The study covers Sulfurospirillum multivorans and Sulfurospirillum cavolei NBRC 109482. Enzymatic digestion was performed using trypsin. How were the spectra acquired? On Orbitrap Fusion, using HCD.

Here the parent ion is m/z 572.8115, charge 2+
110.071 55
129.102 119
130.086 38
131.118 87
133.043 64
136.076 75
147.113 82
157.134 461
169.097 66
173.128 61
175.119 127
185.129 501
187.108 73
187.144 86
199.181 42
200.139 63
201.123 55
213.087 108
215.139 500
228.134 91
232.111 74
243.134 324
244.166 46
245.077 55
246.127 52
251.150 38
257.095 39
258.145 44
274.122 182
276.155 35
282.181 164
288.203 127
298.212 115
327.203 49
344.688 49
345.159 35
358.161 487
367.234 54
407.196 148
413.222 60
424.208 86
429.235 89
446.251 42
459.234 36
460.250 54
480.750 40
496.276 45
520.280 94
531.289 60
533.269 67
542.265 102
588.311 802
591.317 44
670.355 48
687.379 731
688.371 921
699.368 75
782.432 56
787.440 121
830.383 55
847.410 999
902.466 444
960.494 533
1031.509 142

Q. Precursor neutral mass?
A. 1143.608 Da [(m/z − 1.00728) × 2].

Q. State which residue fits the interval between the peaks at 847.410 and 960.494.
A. Observed 113.084, residue mass 113.084, matched to leucine or isoleucine (L/I).

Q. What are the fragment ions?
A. 175.12 y1, 288.20 y2, 531.29 y4, 588.31 y5, 687.38 y6, 847.41 y7, 424.21 y7 2+, 960.49 y8, 480.75 y8 2+, 185.13 b2, 298.21 b3, 670.36 y6-NH3, 830.38 y7-NH3, 157.13 a2, 246.13 LC[+57.0215]-CO internal, 274.12 LC[+57.0215] internal, 133.04 immonium C(cam)

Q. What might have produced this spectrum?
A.
  ALLC[+57.0215]VGNELR (confident, 99%)
Probably mixed in: LEDVPALMEK/2 at m/z 572.80, with 147.11 y1, 243.13 b2, 276.16 y2, 358.16 b3, 407.20 y3, 520.28 y4, 591.32 y5, 688.37 y6, 787.44 y7, 902.47 y8, 1031.51 y9